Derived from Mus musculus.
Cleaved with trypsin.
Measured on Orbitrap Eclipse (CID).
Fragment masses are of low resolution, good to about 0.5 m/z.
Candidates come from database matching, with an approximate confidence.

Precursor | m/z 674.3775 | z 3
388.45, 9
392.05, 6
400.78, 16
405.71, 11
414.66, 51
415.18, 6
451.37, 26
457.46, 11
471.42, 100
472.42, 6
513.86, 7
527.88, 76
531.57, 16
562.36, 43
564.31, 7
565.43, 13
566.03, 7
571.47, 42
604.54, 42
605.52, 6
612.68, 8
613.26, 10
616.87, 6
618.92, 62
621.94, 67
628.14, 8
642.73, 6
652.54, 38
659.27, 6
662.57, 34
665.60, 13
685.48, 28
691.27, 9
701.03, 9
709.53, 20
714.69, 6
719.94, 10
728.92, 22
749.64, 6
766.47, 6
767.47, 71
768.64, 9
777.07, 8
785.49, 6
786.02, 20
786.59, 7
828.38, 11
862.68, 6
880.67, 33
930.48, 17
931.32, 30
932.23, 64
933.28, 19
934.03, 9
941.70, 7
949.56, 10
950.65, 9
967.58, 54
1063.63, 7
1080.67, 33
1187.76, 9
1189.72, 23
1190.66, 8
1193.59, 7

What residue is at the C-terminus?
K = lysine.

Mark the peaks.
  451.37 y1 +K(+304.21)
  565.43 y2 +N
  652.54 y3 +S
  767.47 y4 +D
  880.67 y5 +L
  967.58 y6 +S
  1080.67 y7 +L
  709.53 y10^2 +SHL
  691.27 b4
  828.38 b5 +H
  414.66 b5^2
  471.42 b6^2 +L
  527.88 b7^2 +L
  571.47 b8^2 +S
  628.14 b9^2 +L
  685.48 b10^2 +D
  728.92 b11^2 +S
  786.02 b12^2 +N
  949.56 y6-H2O
  1063.63 y7-NH3
  562.36 b8-H2O^2
  618.92 b9-H2O^2
  719.94 b11-H2O^2
  777.07 b12-H2O^2
  768.64 y4 iso1

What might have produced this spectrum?
  (+304.21)-SPDSHLLSLDSNK(+304.21) (prob. 0.99)

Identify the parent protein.
Interphotoreceptor matrix proteoglycan 1 (Impg1, Q8R1W8), residues 320 to 332.

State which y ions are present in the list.
y1, y2, y3, y4, y5, y6, y7 and y10.

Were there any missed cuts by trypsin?
Count: 0.